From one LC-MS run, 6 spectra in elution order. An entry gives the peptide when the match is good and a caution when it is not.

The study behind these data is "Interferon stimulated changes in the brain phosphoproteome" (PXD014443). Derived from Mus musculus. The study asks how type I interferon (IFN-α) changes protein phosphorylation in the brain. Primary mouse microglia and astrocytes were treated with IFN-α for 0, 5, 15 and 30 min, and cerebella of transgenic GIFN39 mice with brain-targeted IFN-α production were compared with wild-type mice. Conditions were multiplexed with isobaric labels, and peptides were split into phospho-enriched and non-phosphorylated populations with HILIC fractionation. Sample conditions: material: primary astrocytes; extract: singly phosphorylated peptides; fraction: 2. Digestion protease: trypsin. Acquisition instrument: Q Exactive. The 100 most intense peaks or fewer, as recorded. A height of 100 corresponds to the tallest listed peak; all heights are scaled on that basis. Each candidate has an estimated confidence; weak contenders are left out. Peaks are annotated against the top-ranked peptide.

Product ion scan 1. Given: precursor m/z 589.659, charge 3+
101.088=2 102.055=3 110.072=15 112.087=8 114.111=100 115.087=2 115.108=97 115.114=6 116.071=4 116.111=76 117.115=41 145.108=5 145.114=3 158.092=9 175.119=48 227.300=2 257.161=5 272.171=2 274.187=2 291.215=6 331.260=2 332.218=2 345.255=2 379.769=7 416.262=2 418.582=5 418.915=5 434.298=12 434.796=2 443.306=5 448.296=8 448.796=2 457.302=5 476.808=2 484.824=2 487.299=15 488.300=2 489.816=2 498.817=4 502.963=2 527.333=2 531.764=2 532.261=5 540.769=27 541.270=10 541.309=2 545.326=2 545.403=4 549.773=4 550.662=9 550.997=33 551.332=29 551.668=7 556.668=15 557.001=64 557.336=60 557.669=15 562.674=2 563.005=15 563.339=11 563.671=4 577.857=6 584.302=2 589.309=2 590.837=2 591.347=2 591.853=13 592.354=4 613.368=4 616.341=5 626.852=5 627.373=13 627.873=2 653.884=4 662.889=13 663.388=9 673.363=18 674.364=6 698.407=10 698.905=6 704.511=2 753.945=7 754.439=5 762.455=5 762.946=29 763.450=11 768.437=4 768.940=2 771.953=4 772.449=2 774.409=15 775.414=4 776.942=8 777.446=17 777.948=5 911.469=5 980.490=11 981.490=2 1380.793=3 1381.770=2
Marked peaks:
  175.119 y1
  274.187 y2
  416.262 y4
  487.299 y5
  616.341 y6
  673.363 y7
  774.409 y8
  911.469 y9
  345.255 b2 2+
  158.092 y1-NH3
  257.161 y2-NH3
  980.490 y10-H3PO4
  626.852 y11-H3PO4 2+
  379.769 b3-H3PO4 2+
  448.296 b4-H3PO4 2+
  498.817 b5-H3PO4 2+
  527.333 b6-H3PO4 2+
  591.853 b7-H3PO4 2+
  627.373 b8-H3PO4 2+
  662.889 b9-H3PO4 2+
  698.407 b10-H3PO4 2+
  557.001 precursor-H3PO4 3+
  102.055 immonium E
  110.072 immonium H
  112.087 immonium R-NH3
  145.108 tag ion
  114.111 reporter
  115.108 reporter
  115.114 reporter
  116.111 reporter
  117.115 reporter
  448.796 b4-H3PO4 2+ iso1
  488.300 y5 iso1
  557.336 precursor-H3PO4 3+ iso1
  557.669 precursor-H3PO4 3+ iso2
  592.354 b7-H3PO4 2+ iso1
  627.873 b8-H3PO4 2+ iso1
  663.388 b9-H3PO4 2+ iso1
  674.364 y7 iso1
  698.905 b10-H3PO4 2+ iso1
  775.414 y8 iso1
  981.490 y10-H3PO4 iso1
Peptide: [+144.1021]-K[+144.1021]K[+144.1021]S[+79.9663]HTGEAAAVR
Confidence: 0.99
Calculated monoisotopic mass: 1765.9566 Da
Protein: Bcl-2-like protein 13 (Bcl2l13, P59017)
Measured neutral mass: 1765.955 Da

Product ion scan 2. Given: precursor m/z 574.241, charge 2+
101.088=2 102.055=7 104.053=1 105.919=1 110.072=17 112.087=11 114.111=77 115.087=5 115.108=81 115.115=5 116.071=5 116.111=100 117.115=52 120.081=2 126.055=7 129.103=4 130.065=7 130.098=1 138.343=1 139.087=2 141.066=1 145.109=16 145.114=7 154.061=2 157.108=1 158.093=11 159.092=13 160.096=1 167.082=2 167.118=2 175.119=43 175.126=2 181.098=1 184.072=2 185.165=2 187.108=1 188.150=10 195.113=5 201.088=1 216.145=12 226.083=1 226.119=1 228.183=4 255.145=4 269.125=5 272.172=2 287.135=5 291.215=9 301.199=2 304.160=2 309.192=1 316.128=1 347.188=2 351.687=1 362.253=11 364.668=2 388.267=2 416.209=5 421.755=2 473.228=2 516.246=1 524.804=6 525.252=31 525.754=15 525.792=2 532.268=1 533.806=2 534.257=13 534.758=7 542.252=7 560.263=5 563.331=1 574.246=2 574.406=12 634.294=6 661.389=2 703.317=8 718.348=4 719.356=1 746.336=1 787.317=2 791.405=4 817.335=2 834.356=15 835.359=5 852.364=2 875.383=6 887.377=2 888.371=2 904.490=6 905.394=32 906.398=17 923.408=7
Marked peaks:
  175.119 y1
  304.160 y2
  634.294 y5
  216.145 b1
  347.188 b2
  157.108 y1-H2O
  158.093 y1-NH3
  287.135 y2-NH3
  703.317 y6-H3PO4
  834.356 y7-H3PO4
  416.209 b3-H3PO4
  473.228 b4-H3PO4
  560.263 b5-H3PO4
  746.336 b6-H3PO4
  875.383 b7-H3PO4
  188.150 a1
  525.252 precursor-H3PO4 2+
  316.128 int WE
  102.055 immonium E
  104.053 immonium M
  112.087 immonium R-NH3
  159.092 immonium W
  145.109 tag ion
  114.111 reporter
  115.108 reporter
  115.115 reporter
  116.111 reporter
  117.115 reporter
  160.096 immonium W iso1
  525.754 precursor-H3PO4 2+ iso1
  835.359 y7-H3PO4 iso1
Peptide: [+144.1021]-AMS[+79.9663]GSWER
Confidence: 0.99
Calculated monoisotopic mass: 1146.4651 Da
Protein: Reticulophagy regulator 3 (Retreg3, Q9CQV4)
Measured neutral mass: 1146.467 Da

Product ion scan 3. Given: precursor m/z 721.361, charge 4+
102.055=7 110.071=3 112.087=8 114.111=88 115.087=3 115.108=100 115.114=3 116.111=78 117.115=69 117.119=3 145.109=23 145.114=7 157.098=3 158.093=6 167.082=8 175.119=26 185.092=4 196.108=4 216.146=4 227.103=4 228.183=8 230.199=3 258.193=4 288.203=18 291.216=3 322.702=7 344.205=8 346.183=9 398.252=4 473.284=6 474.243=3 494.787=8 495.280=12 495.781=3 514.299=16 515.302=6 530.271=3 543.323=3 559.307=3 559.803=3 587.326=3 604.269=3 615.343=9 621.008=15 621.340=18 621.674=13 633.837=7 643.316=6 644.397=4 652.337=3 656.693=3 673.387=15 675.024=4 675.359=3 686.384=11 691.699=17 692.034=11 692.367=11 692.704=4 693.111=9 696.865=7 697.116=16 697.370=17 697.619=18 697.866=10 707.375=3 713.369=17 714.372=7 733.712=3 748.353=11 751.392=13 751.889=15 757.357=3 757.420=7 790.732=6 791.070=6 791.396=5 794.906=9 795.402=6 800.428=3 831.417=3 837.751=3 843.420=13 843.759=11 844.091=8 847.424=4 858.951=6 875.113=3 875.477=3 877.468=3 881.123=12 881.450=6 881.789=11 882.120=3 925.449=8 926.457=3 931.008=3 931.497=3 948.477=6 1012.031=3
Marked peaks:
  175.119 y1
  346.183 y3
  474.243 y4
  875.477 y6
  494.787 y7 2+
  559.307 y8 2+
  258.193 b1
  473.284 b4
  587.326 b6
  158.093 y1-NH3
  398.252 b3-H2O
  713.369 b8-H3PO4
  925.449 b10-H3PO4
  230.199 a1
  696.865 precursor-H3PO4 4+
  102.055 immonium E
  112.087 immonium R-NH3
  145.109 tag ion
  114.111 reporter
  115.108 reporter
  115.114 reporter
  116.111 reporter
  117.115 reporter
  117.119 reporter
  559.803 y8 2+ iso1
  697.116 precursor-H3PO4 4+ iso1
  697.370 precursor-H3PO4 4+ iso2
  697.619 precursor-H3PO4 4+ iso3
  714.372 b8-H3PO4 iso1
  926.457 b10-H3PO4 iso1
Peptide: [+144.1021]-LGTGGGGS[+79.9663]PDK[+144.1021]SPSAQELK[+144.1021]EQGNR
Confidence: 0.85
Alternatives: something else 0.15
Calculated monoisotopic mass: 2881.4296 Da
Protein: E3 ubiquitin-protein ligase CHIP (Stub1, Q9WUD1)
Measured neutral mass: 2881.415 Da

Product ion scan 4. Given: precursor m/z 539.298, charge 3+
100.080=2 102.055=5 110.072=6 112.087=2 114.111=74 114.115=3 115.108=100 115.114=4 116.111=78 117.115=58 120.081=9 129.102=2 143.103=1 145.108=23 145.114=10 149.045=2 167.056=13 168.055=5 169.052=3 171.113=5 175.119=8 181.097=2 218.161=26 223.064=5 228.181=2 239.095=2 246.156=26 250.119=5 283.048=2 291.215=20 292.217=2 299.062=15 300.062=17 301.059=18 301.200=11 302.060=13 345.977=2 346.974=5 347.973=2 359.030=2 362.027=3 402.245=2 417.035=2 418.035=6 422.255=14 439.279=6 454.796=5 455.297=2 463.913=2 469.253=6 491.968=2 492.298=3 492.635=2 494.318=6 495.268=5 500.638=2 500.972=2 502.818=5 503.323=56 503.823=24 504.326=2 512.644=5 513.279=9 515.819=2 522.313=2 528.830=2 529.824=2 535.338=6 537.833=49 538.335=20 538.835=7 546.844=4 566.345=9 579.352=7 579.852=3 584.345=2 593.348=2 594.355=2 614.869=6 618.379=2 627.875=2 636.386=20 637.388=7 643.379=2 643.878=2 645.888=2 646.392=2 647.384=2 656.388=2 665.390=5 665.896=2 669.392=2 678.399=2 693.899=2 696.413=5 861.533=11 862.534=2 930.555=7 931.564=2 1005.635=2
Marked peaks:
  291.215 y1
  422.255 y2
  535.338 y3
  636.386 y4
  454.796 y5 2+
  1005.635 y6
  503.323 y6 2+
  246.156 b1
  618.379 y4-H2O
  494.318 y6-H2O 2+
  513.279 b4-H3PO4
  218.161 a1
  145.108 tag ion
  114.111 reporter
  114.115 reporter
  115.108 reporter
  115.114 reporter
  116.111 reporter
  117.115 reporter
  292.217 y1 iso1
  455.297 y5 2+ iso1
  503.823 y6 2+ iso1
  504.326 y6 2+ iso2
  637.388 y4 iso1
Peptide: [+144.1021]-TPTS[+79.9663]PK[+144.1021]TLMK[+144.1021]
Confidence: 0.60
Alternatives: [+144.1021]-TPT[+79.9663]SPK[+144.1021]TLMK[+144.1021] 0.25; [+144.1021]-T[+79.9663]PTSPK[+144.1021]TLMK[+144.1021] 0.10
The peaks do not settle the modification site.
Protein: Tight junction protein 1 (Tjp1, P39447)
Measured neutral mass: 1614.872 Da

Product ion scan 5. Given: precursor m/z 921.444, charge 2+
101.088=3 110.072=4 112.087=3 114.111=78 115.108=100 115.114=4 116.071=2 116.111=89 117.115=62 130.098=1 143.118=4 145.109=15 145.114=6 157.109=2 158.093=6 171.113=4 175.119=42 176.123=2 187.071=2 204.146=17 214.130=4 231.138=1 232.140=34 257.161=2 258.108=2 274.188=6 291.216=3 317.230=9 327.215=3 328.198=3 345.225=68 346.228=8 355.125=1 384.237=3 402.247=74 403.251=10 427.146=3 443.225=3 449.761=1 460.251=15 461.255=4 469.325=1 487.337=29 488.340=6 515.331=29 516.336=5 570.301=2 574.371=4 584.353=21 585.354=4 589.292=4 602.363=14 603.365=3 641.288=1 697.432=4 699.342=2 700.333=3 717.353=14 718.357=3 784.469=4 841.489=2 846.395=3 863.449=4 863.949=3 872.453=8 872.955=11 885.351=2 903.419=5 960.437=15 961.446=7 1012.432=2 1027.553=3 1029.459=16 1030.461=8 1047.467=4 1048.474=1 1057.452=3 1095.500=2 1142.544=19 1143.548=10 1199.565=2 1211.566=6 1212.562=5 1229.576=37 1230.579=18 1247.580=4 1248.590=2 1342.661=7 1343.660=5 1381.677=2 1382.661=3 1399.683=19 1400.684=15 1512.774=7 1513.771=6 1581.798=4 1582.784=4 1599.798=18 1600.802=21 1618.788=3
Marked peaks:
  175.119 y1
  274.188 y2
  460.251 y4
  589.292 y5
  717.353 y6
  846.395 y7
  903.419 y8
  960.437 y9
  232.140 b1
  345.225 b2
  402.247 b3
  515.331 b4
  602.363 b5
  157.109 y1-H2O
  158.093 y1-NH3
  257.161 y2-NH3
  328.198 y3-NH3
  443.225 y4-NH3
  699.342 y6-H2O
  1029.459 y10-H3PO4
  1142.544 y11-H3PO4
  1229.576 y12-H3PO4
  1342.661 y13-H3PO4
  1512.774 y15-H3PO4
  327.215 b2-H2O
  384.237 b3-H2O
  584.353 b5-H2O
  697.432 b6-H2O
  784.469 b7-H3PO4
  841.489 b8-H3PO4
  1027.553 b10-H3PO4
  1399.683 b13-H3PO4
  204.146 a1
  317.230 a2
  487.337 a4
  574.371 a5
  872.453 precursor-H3PO4 2+
  143.118 int LG-CO
  171.113 int LG
  187.071 int GE
  258.108 int EQ
  112.087 immonium R-NH3
  145.109 tag ion
  114.111 reporter
  115.108 reporter
  115.114 reporter
  116.111 reporter
  117.115 reporter
  176.123 y1 iso1
  346.228 b2 iso1
  403.251 b3 iso1
  461.255 y4 iso1
  488.340 a4 iso1
  516.336 b4 iso1
  585.354 b5-H2O iso1
  603.365 b5 iso1
  718.357 y6 iso1
  872.955 precursor-H3PO4 2+ iso1
  961.446 y9 iso1
  1030.461 y10-H3PO4 iso1
  1143.548 y11-H3PO4 iso1
  1230.579 y12-H3PO4 iso1
  1343.660 y13-H3PO4 iso1
  1400.684 b13-H3PO4 iso1
  1513.771 y15-H3PO4 iso1
Peptide: [+144.1021]-SLGLSLS[+79.9663]GGEQEDAVR
Confidence: 0.99
Calculated monoisotopic mass: 1840.8690 Da
Protein: N-acetyl-D-glucosamine kinase (Nagk, Q9QZ08)
Measured neutral mass: 1840.873 Da

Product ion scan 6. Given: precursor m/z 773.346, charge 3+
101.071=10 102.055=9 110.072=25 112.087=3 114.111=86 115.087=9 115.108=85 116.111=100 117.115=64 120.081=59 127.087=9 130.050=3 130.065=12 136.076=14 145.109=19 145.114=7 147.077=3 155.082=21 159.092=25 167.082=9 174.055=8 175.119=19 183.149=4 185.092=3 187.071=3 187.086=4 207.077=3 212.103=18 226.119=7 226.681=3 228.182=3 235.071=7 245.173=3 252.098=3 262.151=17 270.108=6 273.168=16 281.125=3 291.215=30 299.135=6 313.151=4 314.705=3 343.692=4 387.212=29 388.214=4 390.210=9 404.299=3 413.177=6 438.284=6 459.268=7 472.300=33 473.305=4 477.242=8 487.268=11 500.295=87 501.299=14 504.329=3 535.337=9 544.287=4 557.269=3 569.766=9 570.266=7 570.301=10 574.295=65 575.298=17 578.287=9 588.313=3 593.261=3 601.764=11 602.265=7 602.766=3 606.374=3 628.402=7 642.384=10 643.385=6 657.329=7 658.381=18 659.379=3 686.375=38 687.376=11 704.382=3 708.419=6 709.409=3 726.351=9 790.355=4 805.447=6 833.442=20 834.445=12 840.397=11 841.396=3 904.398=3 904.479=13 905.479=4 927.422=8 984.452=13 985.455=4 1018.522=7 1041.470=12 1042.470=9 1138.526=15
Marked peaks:
  175.119 y1
  262.151 y2
  390.210 y3
  477.242 y4
  574.295 y5
  273.168 b1
  387.212 b2
  500.295 b3
  686.375 b4
  833.442 b5
  904.479 b6
  1018.522 b7
  557.269 y5-NH3
  657.329 y6-CH4SO
  790.355 y7-H3PO4
  904.398 y8-H3PO4
  601.764 y12-H3PO4 2+
  245.173 a1
  472.300 a3
  658.381 a4
  805.447 a5
  127.087 int PG-CO
  155.082 int PG
  167.082 int PS-H2O
  185.092 int PS
  212.103 int NP
  299.135 int PGGS
  313.151 int PSQ
  413.177 int PGGSN
  101.071 immonium Q
  112.087 immonium R-NH3
  120.081 immonium F
  159.092 immonium W
  145.109 tag ion
  114.111 reporter
  115.108 reporter
  116.111 reporter
  117.115 reporter
  388.214 b2 iso1
  473.305 a3 iso1
  501.299 b3 iso1
  575.298 y5 iso1
  602.265 y12-H3PO4 2+ iso1
  602.766 y12-H3PO4 2+ iso2
  659.379 a4 iso1
  687.376 b4 iso1
  834.445 b5 iso1
  905.479 b6 iso1
Peptide: [+144.1021]-QNLWFANPGGSNS[+79.9663]M[+15.9949]PSQSR
Confidence: 0.90
Alternatives: [+144.1021]-QNLWFANPGGS[+79.9663]NSM[+15.9949]PSQSR 0.05
The peaks do not settle the modification site.
Calculated monoisotopic mass: 2317.0069 Da
Protein: Protein Smaug homolog 2 (Samd4b, Q80XS6)
Measured neutral mass: 2317.016 Da